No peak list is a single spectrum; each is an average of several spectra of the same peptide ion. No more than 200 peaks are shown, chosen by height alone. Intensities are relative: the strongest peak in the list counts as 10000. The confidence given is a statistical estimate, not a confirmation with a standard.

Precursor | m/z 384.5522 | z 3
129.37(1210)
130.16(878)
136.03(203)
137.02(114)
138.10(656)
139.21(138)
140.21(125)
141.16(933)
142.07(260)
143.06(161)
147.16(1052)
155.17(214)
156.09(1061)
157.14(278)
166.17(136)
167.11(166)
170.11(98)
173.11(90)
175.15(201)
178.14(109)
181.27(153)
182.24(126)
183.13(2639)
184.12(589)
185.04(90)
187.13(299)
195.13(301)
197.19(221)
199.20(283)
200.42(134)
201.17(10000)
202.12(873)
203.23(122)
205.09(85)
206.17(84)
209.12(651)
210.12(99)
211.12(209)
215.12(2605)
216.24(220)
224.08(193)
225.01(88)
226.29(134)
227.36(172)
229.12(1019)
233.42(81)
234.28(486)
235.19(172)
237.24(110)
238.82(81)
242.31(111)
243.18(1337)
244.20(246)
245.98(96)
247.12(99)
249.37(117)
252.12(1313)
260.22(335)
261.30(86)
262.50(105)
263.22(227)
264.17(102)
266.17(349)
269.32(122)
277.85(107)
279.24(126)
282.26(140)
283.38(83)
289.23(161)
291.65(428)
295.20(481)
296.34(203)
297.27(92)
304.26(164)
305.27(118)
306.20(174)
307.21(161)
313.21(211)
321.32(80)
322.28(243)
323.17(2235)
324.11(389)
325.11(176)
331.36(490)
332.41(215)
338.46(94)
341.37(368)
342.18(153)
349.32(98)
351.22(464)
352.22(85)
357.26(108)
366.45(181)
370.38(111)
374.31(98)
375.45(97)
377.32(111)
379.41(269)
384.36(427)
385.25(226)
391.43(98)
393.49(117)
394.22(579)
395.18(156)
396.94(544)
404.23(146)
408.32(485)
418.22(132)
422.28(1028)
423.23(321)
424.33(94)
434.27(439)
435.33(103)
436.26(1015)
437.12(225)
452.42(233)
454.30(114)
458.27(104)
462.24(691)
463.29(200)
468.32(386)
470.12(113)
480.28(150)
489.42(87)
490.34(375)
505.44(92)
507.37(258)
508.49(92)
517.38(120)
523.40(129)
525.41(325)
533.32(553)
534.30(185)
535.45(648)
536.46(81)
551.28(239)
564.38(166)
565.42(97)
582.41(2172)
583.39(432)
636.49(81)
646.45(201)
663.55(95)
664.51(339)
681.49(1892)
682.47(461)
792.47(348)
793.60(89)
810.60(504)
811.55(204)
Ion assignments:
- 147.16: y1 +K
- 260.22: y2 +L
- 331.36: y3 +A
- 468.32: y4 +H
- 525.41: y5 +G
- 582.41: y6 +G
- 681.49: y7 +V
- 810.60: y8 +E
- 229.12: b2 +DL
- 243.18: y2-NH3
- 201.17: a2
- 583.39: y6 isotope
- 682.47: y7 isotope
- 811.55: y8 isotope
Interpretation: DLLEVGGHALK
Confidence in the match: confident, 99%
Explained intensity: 33%
Order not fixed by the main ion series: D1-L2

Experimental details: Sample origin: Zea mays. Ion dissociation was performed by HCD. Fragment tolerance: 0.5 m/z.